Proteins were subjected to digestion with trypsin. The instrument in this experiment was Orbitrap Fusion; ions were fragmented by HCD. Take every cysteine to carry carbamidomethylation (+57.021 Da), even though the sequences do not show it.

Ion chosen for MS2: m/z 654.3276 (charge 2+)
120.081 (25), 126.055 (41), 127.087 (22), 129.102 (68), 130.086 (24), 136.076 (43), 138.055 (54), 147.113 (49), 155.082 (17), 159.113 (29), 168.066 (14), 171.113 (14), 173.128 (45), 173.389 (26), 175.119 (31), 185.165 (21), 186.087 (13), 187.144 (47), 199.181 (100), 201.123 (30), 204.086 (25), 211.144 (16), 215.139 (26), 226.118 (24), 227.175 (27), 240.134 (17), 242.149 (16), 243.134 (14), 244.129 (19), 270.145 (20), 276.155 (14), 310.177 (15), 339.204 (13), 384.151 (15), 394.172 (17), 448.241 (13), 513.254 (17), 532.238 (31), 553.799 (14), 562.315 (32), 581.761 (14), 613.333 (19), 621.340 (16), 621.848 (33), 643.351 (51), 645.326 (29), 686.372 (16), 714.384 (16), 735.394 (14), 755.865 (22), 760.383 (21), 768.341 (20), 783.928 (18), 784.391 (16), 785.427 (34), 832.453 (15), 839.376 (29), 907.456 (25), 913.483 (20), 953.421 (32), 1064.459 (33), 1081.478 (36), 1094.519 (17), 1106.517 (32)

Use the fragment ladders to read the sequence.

The precursor has m/z 654.3276 and charge 2+, which gives a neutral mass of 1306.641 Da.

y ladder, read from the C-terminal end, beginning with water plus a proton (19.018):
y1 147.113: +128.095 = K
y2 276.155: +129.042 = E
y? 768.341: +492.186 = unidentified residues
y? 839.376: +71.035 = A
y? 953.421: +114.045 = N
y? 1081.478: +128.057 = Q
From the last y ion up to MH+: 226.17 = perhaps L/I + L/I

Partial sequence: [226.17 Da]QNA[492.186 Da]EK.

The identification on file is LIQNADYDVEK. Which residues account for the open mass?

226.17: LI, 226.168 by calculation
492.186: DYDV, 492.186 by calculation
Calculated mass 1306.640 Da; observed 1306.641 Da.

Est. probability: 0.99
Marked peaks: 129.102 is y1-H2O, 130.086 is y1-NH3, 136.076 is immonium Y, 147.113 is y1, 199.181 is a2, 227.175 is b2, 276.155 is y2, 532.238 is y9-H2O(2+), 645.326 is precursor-H2O(2+), 768.341 is y6, 839.376 is y7, 953.421 is y8, 1064.459 is y9-NH3, 1081.478 is y9